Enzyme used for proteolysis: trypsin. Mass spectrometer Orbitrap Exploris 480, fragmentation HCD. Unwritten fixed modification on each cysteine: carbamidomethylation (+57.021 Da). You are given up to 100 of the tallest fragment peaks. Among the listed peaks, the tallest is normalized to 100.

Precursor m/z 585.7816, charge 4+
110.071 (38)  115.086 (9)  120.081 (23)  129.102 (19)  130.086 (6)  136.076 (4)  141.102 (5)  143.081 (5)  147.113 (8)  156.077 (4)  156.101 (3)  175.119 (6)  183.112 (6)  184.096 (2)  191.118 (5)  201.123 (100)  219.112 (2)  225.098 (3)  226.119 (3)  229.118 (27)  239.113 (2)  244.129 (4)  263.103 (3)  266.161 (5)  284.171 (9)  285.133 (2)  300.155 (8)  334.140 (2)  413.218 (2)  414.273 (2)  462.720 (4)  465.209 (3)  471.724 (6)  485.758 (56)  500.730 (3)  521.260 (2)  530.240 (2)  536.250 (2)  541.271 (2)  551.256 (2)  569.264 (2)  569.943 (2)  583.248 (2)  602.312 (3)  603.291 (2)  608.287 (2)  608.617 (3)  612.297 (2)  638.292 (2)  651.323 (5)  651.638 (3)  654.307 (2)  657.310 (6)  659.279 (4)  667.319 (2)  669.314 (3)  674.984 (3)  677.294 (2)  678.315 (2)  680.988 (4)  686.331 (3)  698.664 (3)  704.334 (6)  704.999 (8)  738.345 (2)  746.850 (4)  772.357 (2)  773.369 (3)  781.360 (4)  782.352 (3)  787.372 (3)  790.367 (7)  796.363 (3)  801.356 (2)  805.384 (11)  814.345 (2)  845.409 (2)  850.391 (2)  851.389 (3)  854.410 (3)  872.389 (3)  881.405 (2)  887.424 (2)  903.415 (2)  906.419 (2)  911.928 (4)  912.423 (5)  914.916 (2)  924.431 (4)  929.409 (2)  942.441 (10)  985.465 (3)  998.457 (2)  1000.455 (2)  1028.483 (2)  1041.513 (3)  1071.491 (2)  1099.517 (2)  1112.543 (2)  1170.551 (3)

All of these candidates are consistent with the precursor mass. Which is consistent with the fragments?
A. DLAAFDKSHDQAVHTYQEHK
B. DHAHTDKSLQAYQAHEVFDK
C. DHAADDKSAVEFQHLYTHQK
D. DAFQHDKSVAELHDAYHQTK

A, which is DLAAFDKSHDQAVHTYQEHK. b and y ions that find a matching peak: 23 for A, 2 for B, 2 for C and 8 for D.

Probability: 99%
What each peak is: 110.07 [immonium H], 115.09 [int. AA-CO], 120.08 [immonium F], 129.10 [y1-H2O], 130.09 [y1-NH3], 136.08 [immonium Y], 143.08 [int. AA], 147.11 [y1], 191.12 [int. AF-CO], 201.12 [a2], 219.11 [int. AF], 225.10 [int. SH], 229.12 [b2], 239.11 [int. HT], 244.13 [int. DK], 263.10 [int. FD], 266.16 [y2-H2O], 284.17 [y2], 300.16 [b3], 334.14 [int. AFD], 413.22 [y3], 462.72 [y7-H2O^2], 471.72 [y7^2], 521.26 [y8^2], 541.27 [y4], 569.94 [y14^3], 608.29 [y15^3], 608.62 [y15^3 iso1], 612.30 [y10-NH3^2], 657.31 [y16^3], 669.31 [y11-H2O^2], 678.32 [y11^2], 680.99 [y17^3], 686.33 [y5-H2O], 704.33 [y5], 746.85 [y12^2], 781.36 [y13-H2O^2], 787.37 [y6-H2O], 790.37 [y13^2], 805.38 [y6], 845.41 [y14-H2O^2], 854.41 [y14^2], 903.42 [y15-NH3^2], 911.93 [y15^2], 912.42 [y15^2 iso1], 924.43 [y7-H2O], 942.44 [y7], 985.47 [b9], 1041.51 [y8], 1112.54 [y9], 1170.55 [p^2]